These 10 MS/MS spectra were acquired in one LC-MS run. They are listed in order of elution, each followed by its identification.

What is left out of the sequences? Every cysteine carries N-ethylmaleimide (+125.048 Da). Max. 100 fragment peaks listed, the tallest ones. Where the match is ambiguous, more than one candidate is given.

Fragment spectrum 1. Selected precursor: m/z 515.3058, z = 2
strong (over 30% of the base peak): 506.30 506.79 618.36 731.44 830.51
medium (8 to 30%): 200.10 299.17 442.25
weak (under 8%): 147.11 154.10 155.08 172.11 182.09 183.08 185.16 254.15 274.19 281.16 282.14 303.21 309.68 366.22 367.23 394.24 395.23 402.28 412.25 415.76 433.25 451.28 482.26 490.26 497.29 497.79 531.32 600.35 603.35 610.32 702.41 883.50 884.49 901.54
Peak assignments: {"147.11": "y1+", "172.11": "a2+", "182.09": "b2-H2O+", "183.08": "b2-NH3+", "200.10": "b2+", "281.16": "b3-H2O+", "282.14": "b3-NH3+", "299.17": "b3+", "303.21": "y2+", "309.68": "y5++", "366.22": "y6++", "394.24": "b4-H2O+", "395.23": "b4-NH3+", "402.28": "y3+", "412.25": "b4+", "415.76": "y7++", "433.25": "b8-H2O++", "442.25": "b8++", "451.28": "y8++", "482.26": "b5-NH3+", "506.30": "precursor-H2O++", "506.79": "precursor-NH3++", "531.32": "y4+", "600.35": "y5-H2O+", "610.32": "b6-H2O+", "618.36": "y5+", "731.44": "y6+", "830.51": "y7+", "883.50": "b8+", "901.54": "y8+"}
Candidate peptides: {"QAVISEVRK": "firm, 99%"}
Cleavages seen: 8 of 8; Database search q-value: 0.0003; Observed mass: 1028.597 Da

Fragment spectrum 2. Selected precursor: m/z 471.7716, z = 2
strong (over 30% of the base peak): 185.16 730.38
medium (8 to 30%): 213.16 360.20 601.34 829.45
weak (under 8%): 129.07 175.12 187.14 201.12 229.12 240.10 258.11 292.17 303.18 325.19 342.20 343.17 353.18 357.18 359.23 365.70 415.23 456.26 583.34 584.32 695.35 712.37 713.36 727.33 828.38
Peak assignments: {"175.12": "y1+", "185.16": "a2+", "201.12": "VE-CO internal", "213.16": "b2+", "229.12": "VE internal", "240.10": "EQ-H2O internal", "258.11": "EQ internal", "303.18": "y2+", "342.20": "b3+", "343.17": "y3-NH3+", "357.18": "y6-NH3++", "360.20": "y3+", "365.70": "y6++", "415.23": "y7++", "456.26": "y4-NH3+", "584.32": "y5-NH3+", "601.34": "y5+", "712.37": "y6-H2O+", "713.36": "y6-NH3+", "730.38": "y6+", "829.45": "y7+"}
Candidate peptides: {"LVEQLGQR": "firm, 99%"}
Cleavages seen: 6 of 7; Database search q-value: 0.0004; Observed mass: 941.529 Da

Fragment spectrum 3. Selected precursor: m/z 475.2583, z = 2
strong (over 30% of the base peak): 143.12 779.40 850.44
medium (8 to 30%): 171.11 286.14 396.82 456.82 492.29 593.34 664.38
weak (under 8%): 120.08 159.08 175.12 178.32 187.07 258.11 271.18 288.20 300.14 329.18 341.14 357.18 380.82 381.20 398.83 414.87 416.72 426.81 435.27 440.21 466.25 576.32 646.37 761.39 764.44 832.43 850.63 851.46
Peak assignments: {"120.08": "immonium F", "143.12": "a2+", "159.08": "TG internal", "171.11": "b2+", "175.12": "y1+", "187.07": "AD internal", "258.11": "ADA internal", "271.18": "y2-NH3+", "286.14": "b3+", "288.20": "y2+", "329.18": "a4+", "357.18": "b4+", "381.20": "y7-H2O++", "416.72": "y8-H2O++", "435.27": "y3+", "440.21": "b5-H2O+", "466.25": "precursor-H2O++", "492.29": "y4+", "576.32": "y5-NH3+", "593.34": "y5+", "646.37": "y6-H2O+", "664.38": "y6+", "761.39": "y7-H2O+", "779.40": "y7+", "832.43": "y8-H2O+", "850.44": "y8+"}
Candidate peptides: {"VADATGFIR": "firm, 99%"}
Cleavages seen: 8 of 8; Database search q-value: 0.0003; Taxon: Rhodotorula toruloides; Observed mass: 948.502 Da

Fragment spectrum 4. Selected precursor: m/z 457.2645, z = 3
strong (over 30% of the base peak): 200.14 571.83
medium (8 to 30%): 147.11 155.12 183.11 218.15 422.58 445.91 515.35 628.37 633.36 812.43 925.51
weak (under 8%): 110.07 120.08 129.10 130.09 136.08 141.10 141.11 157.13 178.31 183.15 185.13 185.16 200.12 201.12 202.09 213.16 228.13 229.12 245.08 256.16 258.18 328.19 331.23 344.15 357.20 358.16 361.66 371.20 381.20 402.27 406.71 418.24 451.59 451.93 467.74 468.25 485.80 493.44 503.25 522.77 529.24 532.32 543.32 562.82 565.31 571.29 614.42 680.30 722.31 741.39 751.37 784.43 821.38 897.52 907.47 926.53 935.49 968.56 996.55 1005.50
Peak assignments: {"129.10": "y1-H2O+", "130.09": "y1-NH3+", "147.11": "y1+", "157.13": "LA-CO internal", "185.13": "LA internal", "185.16": "VL-CO internal", "200.14": "a2+", "201.12": "y2-NH3+", "213.16": "VL internal", "218.15": "y2+", "228.13": "b2+", "258.18": "y5++", "331.23": "y3+", "402.27": "y4+", "451.59": "precursor-NH3+++", "485.80": "y9++", "515.35": "y5+", "543.32": "y10++", "562.82": "y11-H2O++", "571.83": "y11++", "614.42": "y6+", "628.37": "y12++"}
Candidate peptides: {"NIGDREAVLALAK": "firm, 99%"}
Cleavages seen: 10 of 12; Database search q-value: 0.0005; Observed mass: 1368.772 Da

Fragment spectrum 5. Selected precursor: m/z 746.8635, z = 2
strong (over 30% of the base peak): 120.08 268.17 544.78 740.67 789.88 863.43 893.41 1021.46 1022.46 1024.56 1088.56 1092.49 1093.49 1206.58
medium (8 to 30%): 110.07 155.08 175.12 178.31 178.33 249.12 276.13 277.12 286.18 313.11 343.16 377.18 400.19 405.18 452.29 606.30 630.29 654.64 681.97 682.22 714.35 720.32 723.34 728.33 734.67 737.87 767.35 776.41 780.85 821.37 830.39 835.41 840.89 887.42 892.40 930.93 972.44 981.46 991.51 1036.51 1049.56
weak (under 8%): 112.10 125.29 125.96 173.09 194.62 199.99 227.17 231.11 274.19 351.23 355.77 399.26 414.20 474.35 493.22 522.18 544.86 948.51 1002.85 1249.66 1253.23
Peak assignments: {"120.08": "immonium F", "175.12": "y1+", "276.13": "b3+", "377.18": "a4+", "405.18": "b4+", "493.22": "y4+", "544.78": "y11++", "606.30": "y5+", "630.29": "b7+", "737.87": "precursor-H2O++", "776.41": "y7+", "863.43": "y8+", "887.42": "b10+", "991.51": "y10+", "1088.56": "y11+"}
Candidate peptides: {"AGFEPGASAVLM[+15.9949]NGR": "firm, 99%"}
Cleavages seen: 8 of 14; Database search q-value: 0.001; Observed mass: 1491.712 Da

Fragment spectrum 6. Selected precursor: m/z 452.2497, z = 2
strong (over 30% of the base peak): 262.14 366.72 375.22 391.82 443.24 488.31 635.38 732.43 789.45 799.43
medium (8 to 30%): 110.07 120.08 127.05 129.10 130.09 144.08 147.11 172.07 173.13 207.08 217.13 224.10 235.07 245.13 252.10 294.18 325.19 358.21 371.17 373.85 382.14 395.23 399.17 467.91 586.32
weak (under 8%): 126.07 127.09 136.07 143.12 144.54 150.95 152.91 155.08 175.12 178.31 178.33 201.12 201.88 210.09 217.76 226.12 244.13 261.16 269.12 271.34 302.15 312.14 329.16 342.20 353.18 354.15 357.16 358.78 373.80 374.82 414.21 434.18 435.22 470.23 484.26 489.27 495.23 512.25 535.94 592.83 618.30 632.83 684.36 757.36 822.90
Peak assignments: {"120.08": "immonium F", "127.09": "GP-CO internal", "129.10": "y1-H2O+", "130.09": "y1-NH3+", "144.08": "a2+", "147.11": "y1+", "155.08": "GP internal", "172.07": "b2+", "217.13": "PF-CO internal", "244.13": "y2-H2O+", "245.13": "PF internal", "252.10": "b3-NH3+", "261.16": "FL internal", "262.14": "y2+", "269.12": "b3+", "302.15": "GPF internal", "342.20": "LLD internal", "358.21": "PFL internal", "366.72": "y6++", "375.22": "y3+", "395.23": "y7++", "399.17": "b4-NH3+", "443.24": "precursor-H2O++", "488.31": "y4+", "489.27": "FLLD internal", "512.25": "b5-NH3+", "586.32": "PFLLD internal", "635.38": "y5+", "732.43": "y6+", "789.45": "y7+"}
Candidate peptides: {"NGPFLLDK": "firm, 99%"}
Cleavages seen: 7 of 7; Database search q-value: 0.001; Observed mass: 902.485 Da

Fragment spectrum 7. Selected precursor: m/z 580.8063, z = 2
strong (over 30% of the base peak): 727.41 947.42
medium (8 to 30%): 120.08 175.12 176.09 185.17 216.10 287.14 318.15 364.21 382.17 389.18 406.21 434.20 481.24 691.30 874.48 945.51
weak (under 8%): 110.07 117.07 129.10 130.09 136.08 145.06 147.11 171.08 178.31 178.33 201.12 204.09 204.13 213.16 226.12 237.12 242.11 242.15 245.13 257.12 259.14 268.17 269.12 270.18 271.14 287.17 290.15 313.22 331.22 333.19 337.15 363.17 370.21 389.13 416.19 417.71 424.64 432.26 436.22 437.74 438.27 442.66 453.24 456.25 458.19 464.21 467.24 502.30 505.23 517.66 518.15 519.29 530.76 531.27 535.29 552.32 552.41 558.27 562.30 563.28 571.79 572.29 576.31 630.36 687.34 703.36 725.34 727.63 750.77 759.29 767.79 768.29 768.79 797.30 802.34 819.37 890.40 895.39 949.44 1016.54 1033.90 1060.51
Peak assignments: {"117.07": "a2+", "120.08": "immonium F", "145.06": "b2+", "175.12": "y1+", "185.17": "LV-CO internal", "213.16": "LV internal", "216.10": "b3+", "226.12": "PQ internal", "242.15": "QL internal", "245.13": "FP internal", "259.14": "a4+", "269.12": "b4-H2O+", "287.14": "b4+", "290.15": "y2+", "364.21": "y6++", "406.21": "a5+", "416.19": "b5-H2O+", "434.20": "b5+", "437.74": "y7++", "438.27": "PQLV internal", "502.30": "y4+", "572.29": "precursor-NH3++", "630.36": "y5+", "727.41": "y6+", "874.48": "y7+", "945.51": "y8+"}
Candidate peptides: {"SGAAFPQLVDR": "firm, 99%"}
Cleavages seen: 8 of 10; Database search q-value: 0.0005; Observed mass: 1159.598 Da

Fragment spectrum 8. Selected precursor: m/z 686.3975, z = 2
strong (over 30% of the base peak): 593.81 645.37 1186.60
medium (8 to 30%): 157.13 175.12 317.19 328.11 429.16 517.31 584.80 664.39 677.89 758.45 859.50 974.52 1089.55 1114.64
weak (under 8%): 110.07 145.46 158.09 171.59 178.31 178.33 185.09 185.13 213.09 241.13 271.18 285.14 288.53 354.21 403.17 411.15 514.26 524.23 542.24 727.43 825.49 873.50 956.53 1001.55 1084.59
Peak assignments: {"158.09": "y1-NH3+", "175.12": "y1+", "241.13": "b2-NH3+", "271.18": "y2-NH3+", "354.21": "b3-NH3+", "677.89": "precursor-NH3++", "825.49": "b7+", "873.50": "y7+", "956.53": "b8+", "1001.55": "y8+", "1084.59": "b9+", "1114.64": "y9+"}
Candidate peptides: {"TRLQNIVMQLR": "good, 90%"}
Cleavages seen: 7 of 10; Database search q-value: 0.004; Observed mass: 1370.780 Da

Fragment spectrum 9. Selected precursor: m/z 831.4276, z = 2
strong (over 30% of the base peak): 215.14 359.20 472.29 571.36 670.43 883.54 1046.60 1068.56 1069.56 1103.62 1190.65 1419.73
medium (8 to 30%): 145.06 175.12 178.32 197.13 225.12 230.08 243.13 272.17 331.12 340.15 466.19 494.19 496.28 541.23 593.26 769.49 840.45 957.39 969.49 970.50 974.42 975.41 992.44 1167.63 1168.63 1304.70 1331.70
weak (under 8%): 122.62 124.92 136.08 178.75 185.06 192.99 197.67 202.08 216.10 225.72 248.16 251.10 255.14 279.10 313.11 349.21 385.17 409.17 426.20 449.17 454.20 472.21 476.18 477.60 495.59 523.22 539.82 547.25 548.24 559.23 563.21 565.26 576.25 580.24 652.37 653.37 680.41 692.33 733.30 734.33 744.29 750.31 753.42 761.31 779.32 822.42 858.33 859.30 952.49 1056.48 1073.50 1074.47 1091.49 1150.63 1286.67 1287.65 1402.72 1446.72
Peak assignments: {"136.08": "immonium Y", "145.06": "SG internal", "175.12": "y1+", "202.08": "NS internal", "215.14": "a2+", "225.12": "b2-H2O+", "230.08": "DN internal", "243.13": "b2+", "255.14": "y2-NH3+", "272.17": "y2+", "340.15": "b3-H2O+", "359.20": "y3+", "454.20": "b4-H2O+", "472.29": "y4+", "541.23": "b5-H2O+", "559.23": "b5+", "571.36": "y5+", "670.43": "y6+", "761.31": "b7-H2O+", "769.49": "y7+", "779.32": "b7+", "822.42": "precursor-H2O++", "883.54": "y8+", "974.42": "b9-H2O+", "975.41": "b9-NH3+", "992.44": "b9+", "1046.60": "y9+", "1073.50": "b10-H2O+", "1074.47": "b10-NH3+", "1091.49": "b10+", "1103.62": "y10+", "1190.65": "y11+", "1304.70": "y12+", "1419.73": "y13+"}
Candidate peptides: {"ELDNSGYNVVVISPR": "firm, 99%"}
Cleavages seen: 13 of 14; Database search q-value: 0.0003; Observed mass: 1660.841 Da

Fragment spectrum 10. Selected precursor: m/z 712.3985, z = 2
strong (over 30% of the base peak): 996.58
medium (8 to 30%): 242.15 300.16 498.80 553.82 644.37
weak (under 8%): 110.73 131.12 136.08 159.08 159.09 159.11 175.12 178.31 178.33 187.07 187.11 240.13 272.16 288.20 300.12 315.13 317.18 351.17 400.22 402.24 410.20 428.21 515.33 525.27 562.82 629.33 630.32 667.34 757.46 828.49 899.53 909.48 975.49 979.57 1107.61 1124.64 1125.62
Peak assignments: {"159.08": "a2+", "175.12": "y1+", "187.07": "b2+", "240.13": "PAA internal", "242.15": "IQ internal", "272.16": "a3+", "288.20": "y2+", "300.16": "b3+", "400.22": "a4+", "402.24": "y3+", "410.20": "b4-H2O+", "428.21": "b4+", "498.80": "y9++", "515.33": "y4+", "525.27": "b5+", "553.82": "y10-H2O++", "562.82": "y10++", "644.37": "y5+", "667.34": "b7+", "757.46": "y6+", "828.49": "y7+", "899.53": "y8+", "996.58": "y9+", "1107.61": "y10-NH3+", "1124.64": "y10+"}
Candidate peptides: {"GEIQPAAIELNIR": "firm, 99%"}
Cleavages seen: 11 of 12; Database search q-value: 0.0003; Observed mass: 1422.782 Da

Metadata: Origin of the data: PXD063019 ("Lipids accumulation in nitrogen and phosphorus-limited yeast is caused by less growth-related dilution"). Species in the dataset: Yarrowia lipolytica and Rhodotorula toruloides. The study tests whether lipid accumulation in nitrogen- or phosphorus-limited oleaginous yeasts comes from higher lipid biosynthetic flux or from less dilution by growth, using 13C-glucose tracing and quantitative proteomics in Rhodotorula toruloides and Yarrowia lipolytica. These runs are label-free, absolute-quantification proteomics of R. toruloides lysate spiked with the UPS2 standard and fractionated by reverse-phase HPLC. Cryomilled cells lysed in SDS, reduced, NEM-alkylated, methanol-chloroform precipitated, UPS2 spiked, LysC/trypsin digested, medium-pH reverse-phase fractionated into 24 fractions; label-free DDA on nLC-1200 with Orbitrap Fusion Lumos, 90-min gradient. Conditions of this sample: strain: IFO0880; material: cells; method: label-free data-dependent acquisition, Orbitrap Fusion Lumos. The proteins underwent trypsin digestion. Frag. method: HCD.